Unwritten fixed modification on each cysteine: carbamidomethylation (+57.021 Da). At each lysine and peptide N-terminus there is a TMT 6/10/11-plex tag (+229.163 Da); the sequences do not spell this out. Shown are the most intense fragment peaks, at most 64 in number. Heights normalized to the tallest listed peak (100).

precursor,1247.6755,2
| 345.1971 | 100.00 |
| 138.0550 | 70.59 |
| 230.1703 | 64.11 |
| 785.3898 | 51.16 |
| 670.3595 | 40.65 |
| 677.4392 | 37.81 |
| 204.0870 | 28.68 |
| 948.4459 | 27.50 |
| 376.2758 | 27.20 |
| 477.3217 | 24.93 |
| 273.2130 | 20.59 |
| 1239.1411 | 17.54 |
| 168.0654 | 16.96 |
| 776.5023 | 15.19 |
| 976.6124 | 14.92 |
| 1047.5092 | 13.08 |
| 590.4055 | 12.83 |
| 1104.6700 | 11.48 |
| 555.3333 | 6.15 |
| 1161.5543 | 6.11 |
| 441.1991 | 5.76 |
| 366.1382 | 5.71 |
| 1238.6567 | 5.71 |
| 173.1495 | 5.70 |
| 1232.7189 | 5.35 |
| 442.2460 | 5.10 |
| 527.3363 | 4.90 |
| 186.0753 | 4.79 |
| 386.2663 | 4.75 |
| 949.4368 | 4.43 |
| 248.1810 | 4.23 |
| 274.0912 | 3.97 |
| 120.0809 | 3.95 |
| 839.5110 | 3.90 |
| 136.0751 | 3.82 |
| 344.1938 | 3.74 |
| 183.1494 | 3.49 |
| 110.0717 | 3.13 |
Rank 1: DPLDDYVNTQGASLVSLTK
Chance of being right: 0.99
Other contenders: none
Calculated monoisotopic mass: 2493.3368 Da; Share of listed intensity explained: 73%; Backbone bonds with an ion: 16 of 18; Taxon: Felis catus; Precursor neutral mass: 2493.336 Da; Cleavage: one end was not made by the enzyme
Annotation: 376.2758 is y1 | 477.3217 is y2 | 590.4055 is y3 | 677.4392 is y4 | 776.5023 is y5 | 976.6124 is y7 | 1104.6700 is y9 | 1232.7189 is y10 | 345.1971 is b1 | 442.2460 is b2 | 555.3333 is b3 | 670.3595 is b4 | 785.3898 is b5 | 948.4459 is b6 | 1047.5092 is b7 | 1161.5543 is b8 | 527.3363 is a3 | 1238.6567 is p-H2O++ | 1239.1411 is p-NH3++ | 441.1991 is PLDD internal | 136.0751 is imm. Y | 230.1703 is cleaved tag

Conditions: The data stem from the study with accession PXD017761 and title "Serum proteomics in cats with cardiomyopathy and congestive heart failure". Origin (species): Felis catus. Conditions of this sample: material: serum. Protease for the digest: trypsin. Data acquired on Q Exactive.